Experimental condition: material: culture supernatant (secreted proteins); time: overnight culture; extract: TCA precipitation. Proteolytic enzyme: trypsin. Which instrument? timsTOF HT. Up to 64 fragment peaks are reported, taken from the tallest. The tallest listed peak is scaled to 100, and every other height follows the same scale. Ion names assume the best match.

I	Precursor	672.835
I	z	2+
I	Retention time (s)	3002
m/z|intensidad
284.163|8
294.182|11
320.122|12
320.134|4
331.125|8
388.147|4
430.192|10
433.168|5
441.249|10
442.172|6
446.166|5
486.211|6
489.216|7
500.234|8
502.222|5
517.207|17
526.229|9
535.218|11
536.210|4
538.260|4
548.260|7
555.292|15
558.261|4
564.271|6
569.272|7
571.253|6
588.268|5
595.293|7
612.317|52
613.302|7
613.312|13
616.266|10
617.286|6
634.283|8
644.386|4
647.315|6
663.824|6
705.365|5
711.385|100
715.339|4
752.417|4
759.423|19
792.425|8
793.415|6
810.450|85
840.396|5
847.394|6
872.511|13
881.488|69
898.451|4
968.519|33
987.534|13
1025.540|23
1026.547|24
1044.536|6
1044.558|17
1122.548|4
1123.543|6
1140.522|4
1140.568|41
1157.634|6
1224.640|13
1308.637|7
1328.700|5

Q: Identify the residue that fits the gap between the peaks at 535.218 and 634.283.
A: Between the peaks lies a gap of 99.065, matching valine (V), for which the residue mass is 99.068.

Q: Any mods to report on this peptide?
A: Modifications to report: none.

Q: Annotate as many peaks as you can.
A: 294.18 [y2 +FK], 441.25 [y3 +F], 555.29 [y4 +N], 612.32 [y5 +G], 711.39 [y6 +V], 810.45 [y7 +V], 881.49 [y8 +A], 968.52 [y9 +S], 1025.54 [y10 +G], 1140.57 [y11 +D], 320.12 [b3 +GFD], 535.22 [b6 +GSA], 634.28 [b7 +V], 538.26 [y4-NH3], 595.29 [y5-NH3], 1122.55 [y11-H2O], 1123.54 [y11-NH3], 446.17 [b5-H2O], 517.21 [b6-H2O], 616.27 [b7-H2O], 715.34 [b8-H2O], 663.82 [precursor-H2O²⁺], 331.13 [int(DGSA)], 1026.55 [y10 M+1]

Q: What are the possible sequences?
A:
1. GFDGSAVVGNFFK, 0.99
Probably mixed in: STLGDIDALAELK/2 at m/z 673.37, with 759.42 [y7], 872.51 [y8], 987.53 [y9], 1044.56 [y10], 1157.63 [y11]